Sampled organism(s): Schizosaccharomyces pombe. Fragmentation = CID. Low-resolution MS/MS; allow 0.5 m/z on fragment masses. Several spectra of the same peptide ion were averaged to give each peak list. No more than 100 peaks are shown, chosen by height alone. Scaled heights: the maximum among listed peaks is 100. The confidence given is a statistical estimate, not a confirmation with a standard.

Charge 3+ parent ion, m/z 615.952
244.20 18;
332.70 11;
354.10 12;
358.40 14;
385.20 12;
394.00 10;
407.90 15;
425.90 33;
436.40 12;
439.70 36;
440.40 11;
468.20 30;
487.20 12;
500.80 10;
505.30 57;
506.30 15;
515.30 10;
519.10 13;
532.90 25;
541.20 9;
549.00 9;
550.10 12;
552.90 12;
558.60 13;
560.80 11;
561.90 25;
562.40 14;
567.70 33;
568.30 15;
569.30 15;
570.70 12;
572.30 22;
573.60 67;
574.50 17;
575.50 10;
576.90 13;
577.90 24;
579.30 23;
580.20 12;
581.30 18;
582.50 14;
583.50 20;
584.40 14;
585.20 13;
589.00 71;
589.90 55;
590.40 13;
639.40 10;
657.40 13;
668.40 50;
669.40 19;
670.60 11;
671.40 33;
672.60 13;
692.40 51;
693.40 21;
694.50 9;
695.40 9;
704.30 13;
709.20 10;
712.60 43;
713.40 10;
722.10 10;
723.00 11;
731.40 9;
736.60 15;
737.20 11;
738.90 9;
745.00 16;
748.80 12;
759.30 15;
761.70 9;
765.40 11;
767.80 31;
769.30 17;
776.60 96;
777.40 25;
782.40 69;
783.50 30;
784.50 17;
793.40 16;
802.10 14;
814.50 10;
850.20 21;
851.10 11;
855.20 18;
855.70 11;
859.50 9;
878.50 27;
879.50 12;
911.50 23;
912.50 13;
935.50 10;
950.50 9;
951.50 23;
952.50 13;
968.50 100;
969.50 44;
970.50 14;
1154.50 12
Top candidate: M[+15.9949]M[+15.9949]QRLWGENYFNPK
Confidence: confident, 99%
Formula: C82H120N22O23S2; Explained intensity: 45%; Backbone bonds with an ion: 11 of 13; Taxon: Schizosaccharomyces pombe
What each peak is: y(2) 244.20; y(3) 358.40; b(6)(2+) 439.70; b(7)(2+) 468.20; y(4) 505.30; y(4) M+1 506.30; b(8)(2+) 532.90; y(9)(2+) 577.90; b(4) 579.30; y(5) 668.40; y(5) M+1 669.40; b(10)(2+) 671.40; b(5) 692.40; b(5) M+1 693.40; y(11)(2+) 712.60; b(11)(2+) 745.00; y(6)-17 765.40; y(12)(2+) 776.60; y(6) 782.40; y(6) M+1 783.50; b(12)(2+) 802.10; b(6) 878.50; b(6) M+1 879.50; y(7) 911.50; y(7) M+1 912.50; b(7) 935.50; y(8) 968.50; y(8) M+1 969.50; y(9) 1154.50